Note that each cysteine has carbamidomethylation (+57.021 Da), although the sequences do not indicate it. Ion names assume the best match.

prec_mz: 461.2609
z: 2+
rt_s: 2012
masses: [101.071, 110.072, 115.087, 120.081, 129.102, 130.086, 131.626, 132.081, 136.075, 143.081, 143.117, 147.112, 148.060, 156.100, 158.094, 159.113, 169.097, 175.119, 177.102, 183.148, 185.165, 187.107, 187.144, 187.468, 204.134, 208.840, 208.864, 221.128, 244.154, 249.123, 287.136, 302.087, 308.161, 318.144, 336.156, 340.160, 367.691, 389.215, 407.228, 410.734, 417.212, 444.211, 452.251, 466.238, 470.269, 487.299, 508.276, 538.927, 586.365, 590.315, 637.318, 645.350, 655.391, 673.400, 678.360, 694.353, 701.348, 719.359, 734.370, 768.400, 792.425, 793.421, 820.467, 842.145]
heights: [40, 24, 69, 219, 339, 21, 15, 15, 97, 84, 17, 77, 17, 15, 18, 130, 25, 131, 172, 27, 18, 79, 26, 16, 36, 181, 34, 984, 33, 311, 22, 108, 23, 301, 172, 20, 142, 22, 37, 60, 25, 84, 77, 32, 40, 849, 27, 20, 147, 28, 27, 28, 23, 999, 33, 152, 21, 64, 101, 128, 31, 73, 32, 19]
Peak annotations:
- 120.081: immonium F
- 158.094: y1-NH3
- 175.119: y1
- 221.128: a2
- 244.154: y4^2+
- 249.123: b2
- 308.161: a3
- 318.144: b3-H2O
- 336.156: b3
- 410.734: y7^2+
- 417.212: b4-H2O
- 452.251: prec-H2O^2+
- 470.269: y4-NH3
- 487.299: y4
- 586.365: y5
- 655.391: y6-H2O
- 673.400: y6
- 820.467: y7
Candidate: TFSVPSKR 0.99
Formula: C41H68N12O12
Matched intensity: 61%
Bonds covered: 5 of 7
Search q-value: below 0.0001
From protein: Uncharacterized protein (BSQ49_08035, A0A3Q8C9Y1)
Residues: 22-29
Protein's organism: Liquorilactobacillus hordei
Another precursor seems to contribute: VSPETPYK [z=2] - y1 147.112, b2 187.107, y3 407.228, y4 508.276, y5 637.318, y6 734.370

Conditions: Sample conditions: organism: Liquorilactobacillus hordei; strain: TMW 1.1822; material: whole culture cells; treatment: none (single culture); time: 10 hour; medium: water kefir medium. Digestion of the proteins employed trypsin. Mass spectrometer Q Exactive HF, fragmentation HCD.